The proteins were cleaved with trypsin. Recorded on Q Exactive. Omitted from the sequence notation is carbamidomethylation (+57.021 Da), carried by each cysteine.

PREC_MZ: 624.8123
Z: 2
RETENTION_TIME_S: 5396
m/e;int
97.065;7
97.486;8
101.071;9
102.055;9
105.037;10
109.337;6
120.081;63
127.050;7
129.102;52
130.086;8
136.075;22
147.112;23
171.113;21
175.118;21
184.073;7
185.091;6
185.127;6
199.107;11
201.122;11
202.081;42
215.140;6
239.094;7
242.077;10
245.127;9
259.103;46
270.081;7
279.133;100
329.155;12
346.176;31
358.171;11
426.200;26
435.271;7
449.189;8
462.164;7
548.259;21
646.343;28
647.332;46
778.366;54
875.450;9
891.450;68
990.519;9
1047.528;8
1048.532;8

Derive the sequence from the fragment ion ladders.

Precursor: m/z 624.8123; charge: 2+; neutral mass: 1247.610 Da.

y ladder (C-terminus first), start = water + proton (19.018):
y1 175.118: +156.100 = R
y3 449.189: +274.071 = a gap consistent with C(+57.02) + N
y4 548.259: +99.070 = V
y5 647.332: +99.073 = V
y6 778.366: +131.034 = M
y7 891.450: +113.084 = L/I
y8 990.519: +99.069 = V
Last y -> MH+ (whole peptide): 258.10 = tentatively E + E

From a start of one proton (1.007), the b ions read from the N-terminal end:
b2 202.081: +201.074 = a gap consistent with N + S
b3 259.103: +57.022 = G
b4 358.171: +99.068 = V

Together the steps give [201.074]GVLMVV[274.071]R, with each open stretch written as its mass. L is written for L/I.

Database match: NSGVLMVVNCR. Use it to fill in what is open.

- NS: calculated 201.075, observed 201.074
- NC(cam): calculated 274.074, observed 274.071
Calculated mass 1247.611 Da; observed 1247.610 Da.

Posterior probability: 0.99
Labelled peaks:
175.118: y1
449.189: y3
548.259: y4
647.332: y5
778.366: y6
891.450: y7
990.519: y8
202.081: b2
259.103: b3
358.171: b4
184.073: b2-H2O
242.077: b3-NH3